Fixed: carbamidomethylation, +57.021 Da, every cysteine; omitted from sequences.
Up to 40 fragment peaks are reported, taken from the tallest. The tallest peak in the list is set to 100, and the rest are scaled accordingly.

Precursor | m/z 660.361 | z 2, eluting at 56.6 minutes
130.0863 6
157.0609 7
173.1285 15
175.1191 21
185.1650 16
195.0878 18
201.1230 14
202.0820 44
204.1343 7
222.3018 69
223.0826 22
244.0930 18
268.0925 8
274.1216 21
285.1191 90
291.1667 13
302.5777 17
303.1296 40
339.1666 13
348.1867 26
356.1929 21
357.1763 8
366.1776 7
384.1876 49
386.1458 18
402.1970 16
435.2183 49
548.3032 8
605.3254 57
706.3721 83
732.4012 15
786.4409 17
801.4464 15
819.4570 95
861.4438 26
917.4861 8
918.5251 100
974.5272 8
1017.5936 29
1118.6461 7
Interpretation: SNTVVLTGLSGSGK
P(correct): 99%
Modified residues: none
Elemental formula: C55H98N16O21
Cleavages seen: 11 of 13
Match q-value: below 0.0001
Species: Cajanus cajan
Identified fragments: 204.1343 (y2), 291.1667 (y3), 348.1867 (y4), 435.2183 (y5), 548.3032 (y6), 605.3254 (y7), 706.3721 (y8), 819.4570 (y9), 918.5251 (y10), 1017.5936 (y11), 1118.6461 (y12), 202.0820 (b2), 303.1296 (b3), 402.1970 (b4), 130.0863 (y1-17), 801.4464 (y9-18), 285.1191 (b3-18), 384.1876 (b4-18), 173.1285 (internal-TV-28), 201.1230 (internal-TV)
Further peaks fit a co-eluting peptide: MAAAIETAVTQGR (2+), giving 175.1191 (y1), 274.1216 (b3), 732.4012 (y7), 861.4438 (y8), 974.5272 (y9)

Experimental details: The sample under study is from Cajanus cajan. Sample details: material: leaf. Proteins were proteolysed with trypsin. The instrument was Q Exactive HF.